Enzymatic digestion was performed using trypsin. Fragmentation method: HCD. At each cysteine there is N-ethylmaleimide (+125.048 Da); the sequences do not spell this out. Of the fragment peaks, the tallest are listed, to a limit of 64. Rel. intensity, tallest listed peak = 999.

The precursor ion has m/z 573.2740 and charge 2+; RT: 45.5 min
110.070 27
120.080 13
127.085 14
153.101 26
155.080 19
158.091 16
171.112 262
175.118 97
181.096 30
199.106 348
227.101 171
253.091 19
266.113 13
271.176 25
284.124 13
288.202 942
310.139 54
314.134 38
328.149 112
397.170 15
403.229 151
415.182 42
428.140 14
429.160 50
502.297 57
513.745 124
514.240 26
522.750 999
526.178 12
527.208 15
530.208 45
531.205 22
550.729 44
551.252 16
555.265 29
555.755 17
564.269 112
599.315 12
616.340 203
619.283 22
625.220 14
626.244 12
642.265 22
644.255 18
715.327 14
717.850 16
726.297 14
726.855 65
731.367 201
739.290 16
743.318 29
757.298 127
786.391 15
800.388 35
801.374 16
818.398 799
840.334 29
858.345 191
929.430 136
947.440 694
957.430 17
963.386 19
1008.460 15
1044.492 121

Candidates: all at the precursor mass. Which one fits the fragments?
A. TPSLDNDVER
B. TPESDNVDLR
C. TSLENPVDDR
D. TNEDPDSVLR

Option B: TPESDNVDLR.

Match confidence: 99%
Matched peaks:
158.091,y_1-NH3
171.112,a_2
175.118,y_1
181.096,b_2-H2O
199.106,b_2
227.101,internal PE
271.176,y_2-NH3
288.202,y_2
310.139,b_3-H2O
314.134,internal PES
328.149,b_3
397.170,b_4-H2O
403.229,y_3
415.182,b_4
429.160,internal PESD
502.297,y_4
513.745,y_9-H2O^2
514.240,y_9-NH3^2
522.750,y_9^2
530.208,b_5
564.269,parent-H2O^2
599.315,y_5-NH3
616.340,y_5
626.244,b_6-H2O
644.255,b_6
715.327,a_7
726.297,b_7-NH3
731.367,y_6
743.318,b_7
800.388,y_7-H2O
801.374,y_7-NH3
818.398,y_7
840.334,b_8-H2O
858.345,b_8
929.430,y_8-H2O
947.440,y_8
1044.492,y_9